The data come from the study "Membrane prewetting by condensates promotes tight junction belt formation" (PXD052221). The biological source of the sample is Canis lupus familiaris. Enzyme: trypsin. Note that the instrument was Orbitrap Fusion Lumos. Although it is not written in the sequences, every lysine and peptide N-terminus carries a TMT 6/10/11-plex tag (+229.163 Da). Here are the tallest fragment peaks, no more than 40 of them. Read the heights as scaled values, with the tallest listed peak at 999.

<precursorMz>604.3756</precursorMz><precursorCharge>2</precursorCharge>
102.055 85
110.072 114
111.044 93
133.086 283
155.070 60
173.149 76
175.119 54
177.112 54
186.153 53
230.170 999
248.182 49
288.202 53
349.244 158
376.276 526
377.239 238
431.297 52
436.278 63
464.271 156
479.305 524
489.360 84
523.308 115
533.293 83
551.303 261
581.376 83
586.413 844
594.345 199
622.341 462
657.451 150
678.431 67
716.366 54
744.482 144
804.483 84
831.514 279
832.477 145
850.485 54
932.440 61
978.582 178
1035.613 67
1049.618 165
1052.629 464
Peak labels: 230.170 (intact tag) | 349.244 (a1) | 376.276 (y1) | 377.239 (b1) | 436.278 (a2) | 464.271 (b2) | 489.360 (y2) | 523.308 (a3) | 533.293 (b3-H2O) | 551.303 (b3) | 586.413 (y3) | 594.345 (a4) | 622.341 (b4) | 657.451 (y4) | 744.482 (y5) | 804.483 (a6) | 831.514 (y6) | 832.477 (b6)
Putative IDs:
1) FSSAPIK	98%
Explained intensity: 65%; Backbone bonds with an ion: 6 of 6; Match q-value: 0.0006; Precursor neutral mass: 1206.737 Da; Residues whose order the peaks leave open: none